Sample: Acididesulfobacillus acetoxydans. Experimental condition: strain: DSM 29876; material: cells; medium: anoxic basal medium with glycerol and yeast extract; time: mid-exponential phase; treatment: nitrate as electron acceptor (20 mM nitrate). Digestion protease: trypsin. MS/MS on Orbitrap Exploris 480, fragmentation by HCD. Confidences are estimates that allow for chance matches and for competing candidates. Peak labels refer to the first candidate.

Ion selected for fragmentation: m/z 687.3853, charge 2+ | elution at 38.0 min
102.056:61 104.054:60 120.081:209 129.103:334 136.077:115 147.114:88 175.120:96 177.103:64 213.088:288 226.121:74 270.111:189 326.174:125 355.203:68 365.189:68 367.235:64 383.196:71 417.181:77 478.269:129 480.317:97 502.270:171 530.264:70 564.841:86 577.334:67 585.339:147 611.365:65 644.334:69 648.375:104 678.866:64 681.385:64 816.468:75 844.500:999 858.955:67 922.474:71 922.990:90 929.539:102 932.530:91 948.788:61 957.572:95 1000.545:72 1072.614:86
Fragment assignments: y1 +K (147.114); y3 +MS (365.189); y4 +L (478.269); y5 +V (577.334); y6 +A (648.375); y8 +PV (844.500); y9 +L (957.572); y10 +D (1072.614); y11^2 +P (585.339); b4 (417.181); b5 +L (530.264); y1-18 (129.103); a2 (177.103); a5 (502.270); precursor-17^2 (678.866); int PD (213.088); int GPD (270.111); int PDL (326.174); int PVAV (367.235); int GPDL (383.196); int PVAVLM (611.365); imm(M) (104.054); imm(F) (120.081)
Possible peptides:
1. FGPDLPVAVLMSK	firm, 99%
Elemental formula: C64H104N14O17S; Calculated monoisotopic mass: 1372.7425 Da; Error: +9.9 ppm; Explained intensity: 73%; Organism: Acididesulfobacillus acetoxydans; Measured neutral mass: 1372.756 Da; Order taken from the database: F1-G2, P6-V7, M11-S12